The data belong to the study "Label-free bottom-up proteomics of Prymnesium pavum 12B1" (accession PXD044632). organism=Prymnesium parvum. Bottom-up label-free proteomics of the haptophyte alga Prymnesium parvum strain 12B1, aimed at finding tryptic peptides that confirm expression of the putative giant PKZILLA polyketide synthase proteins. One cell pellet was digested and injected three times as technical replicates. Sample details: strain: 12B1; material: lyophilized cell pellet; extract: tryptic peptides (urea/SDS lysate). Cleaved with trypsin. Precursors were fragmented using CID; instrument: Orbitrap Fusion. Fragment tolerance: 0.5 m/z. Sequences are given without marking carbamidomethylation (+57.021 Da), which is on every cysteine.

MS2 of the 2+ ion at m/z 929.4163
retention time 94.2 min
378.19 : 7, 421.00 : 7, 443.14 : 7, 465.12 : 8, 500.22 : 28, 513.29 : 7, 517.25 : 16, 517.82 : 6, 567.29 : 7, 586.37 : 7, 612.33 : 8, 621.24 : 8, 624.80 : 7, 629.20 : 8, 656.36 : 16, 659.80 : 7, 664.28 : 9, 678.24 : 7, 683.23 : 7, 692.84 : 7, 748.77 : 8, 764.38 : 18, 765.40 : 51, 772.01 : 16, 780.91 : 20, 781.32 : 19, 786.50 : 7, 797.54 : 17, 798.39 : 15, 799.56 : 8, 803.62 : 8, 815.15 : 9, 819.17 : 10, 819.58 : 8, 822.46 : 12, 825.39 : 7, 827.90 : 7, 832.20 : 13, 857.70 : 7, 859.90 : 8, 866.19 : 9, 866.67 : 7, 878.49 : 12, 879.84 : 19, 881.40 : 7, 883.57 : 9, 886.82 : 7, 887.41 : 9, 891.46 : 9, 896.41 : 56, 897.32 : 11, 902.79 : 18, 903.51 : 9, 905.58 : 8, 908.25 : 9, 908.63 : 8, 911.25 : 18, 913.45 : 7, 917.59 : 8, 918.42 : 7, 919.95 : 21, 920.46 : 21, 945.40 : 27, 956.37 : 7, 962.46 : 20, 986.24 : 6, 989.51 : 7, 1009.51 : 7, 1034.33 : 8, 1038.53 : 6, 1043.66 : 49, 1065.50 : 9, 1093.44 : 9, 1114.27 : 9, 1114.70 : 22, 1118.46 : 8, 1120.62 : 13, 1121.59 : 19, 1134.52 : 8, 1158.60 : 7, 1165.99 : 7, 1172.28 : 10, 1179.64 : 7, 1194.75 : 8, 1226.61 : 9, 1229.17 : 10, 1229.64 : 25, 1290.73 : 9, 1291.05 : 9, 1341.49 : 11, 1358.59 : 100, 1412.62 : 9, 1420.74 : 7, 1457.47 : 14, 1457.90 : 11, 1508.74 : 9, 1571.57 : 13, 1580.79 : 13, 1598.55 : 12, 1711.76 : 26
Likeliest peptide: NATNVEDAFMTM[+15.9949]AGEIK
Estimated probability: 99%
Alternative assignments: n/a
Calculated monoisotopic mass: 1856.8285 Da
Precursor error: -5.6 ppm
Share of listed intensity explained: 40%
Cleavages seen: 11 of 16
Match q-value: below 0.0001
From protein: Uncharacterized protein (AB1Y20_011051, A0AB34IKP1)
Organism: Prymnesium parvum
Order not fixed by the main ion series: N1-T3, N4-V5, D7-A8, G14-E15
Explained peaks:
* 517.25 = y5
* 664.28 = y6 +M[+15.9949]
* 765.40 = y7 +T
* 896.41 = y8 +M
* 1043.66 = y9 +F
* 1229.64 = y11 +DA
* 1358.59 = y12 +E
* 786.50 = y14^2 +NV
* 500.22 = b5
* 629.20 = b6 +E
* 962.46 = b9 +DAF
* 1093.44 = b10 +M
* 1341.49 = b12 +TM[+15.9949]
* 1412.62 = b13 +A
* 1598.55 = b15 +GE
* 1711.76 = b16 +I
* 513.29 = y9-H2O^2
* 827.90 = y15-H2O^2
* 612.33 = b6-NH3
* 945.40 = b9-NH3
* 1065.50 = a10
* 920.46 = precursor-H2O^2
* 897.32 = y8 13C